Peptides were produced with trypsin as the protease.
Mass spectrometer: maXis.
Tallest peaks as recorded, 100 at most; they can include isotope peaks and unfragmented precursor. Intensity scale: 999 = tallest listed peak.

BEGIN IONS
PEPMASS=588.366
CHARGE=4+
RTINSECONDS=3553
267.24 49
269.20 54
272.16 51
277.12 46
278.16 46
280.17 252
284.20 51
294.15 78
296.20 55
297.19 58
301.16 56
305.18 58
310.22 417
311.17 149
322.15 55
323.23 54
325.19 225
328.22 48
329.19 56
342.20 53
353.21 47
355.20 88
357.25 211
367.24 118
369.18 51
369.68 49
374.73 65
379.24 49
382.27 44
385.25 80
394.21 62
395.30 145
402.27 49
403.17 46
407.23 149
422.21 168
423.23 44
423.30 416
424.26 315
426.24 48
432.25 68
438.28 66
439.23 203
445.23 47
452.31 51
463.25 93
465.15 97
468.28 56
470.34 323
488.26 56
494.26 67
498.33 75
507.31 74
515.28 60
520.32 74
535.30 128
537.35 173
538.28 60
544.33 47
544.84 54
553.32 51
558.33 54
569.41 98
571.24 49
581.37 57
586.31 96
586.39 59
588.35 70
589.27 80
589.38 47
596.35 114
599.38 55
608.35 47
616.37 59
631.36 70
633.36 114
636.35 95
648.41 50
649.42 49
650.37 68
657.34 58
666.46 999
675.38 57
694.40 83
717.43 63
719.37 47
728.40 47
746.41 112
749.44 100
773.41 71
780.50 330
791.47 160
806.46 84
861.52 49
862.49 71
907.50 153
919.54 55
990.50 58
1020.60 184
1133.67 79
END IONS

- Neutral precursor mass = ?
  Subtract 1.00728 from the m/z and multiply the result by 4: 2349.435 Da.

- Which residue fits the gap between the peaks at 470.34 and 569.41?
  The distance between the peaks is 99.07, which fits the residue mass of valine (V), 99.07.

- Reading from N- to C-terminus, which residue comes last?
  Residue: lysine (K).

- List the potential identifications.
  #1 LLTGITIAHGGVIPNINPVLLPK, probability 99%

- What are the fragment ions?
  - 272.16: int LTG
- 310.22: b3-H2O
- 311.17: int NPV
- 325.19: int IPN
- 328.22: b3
- 357.25: y3
- 367.24: b4-H2O
- 385.25: b4
- 423.30: int PVLL
- 424.26: int VIPN
- 438.28: int IPNI
- 439.23: int PNIN
- 470.34: y4
- 498.33: b5
- 544.33: y10-NH3++
- 558.33: b12-H2O++
- 569.41: y5
- 581.37: b6-H2O
- 599.38: b6
- 649.42: y6-NH3
- 666.46: y6
- 780.50: y7
- 1133.67: b12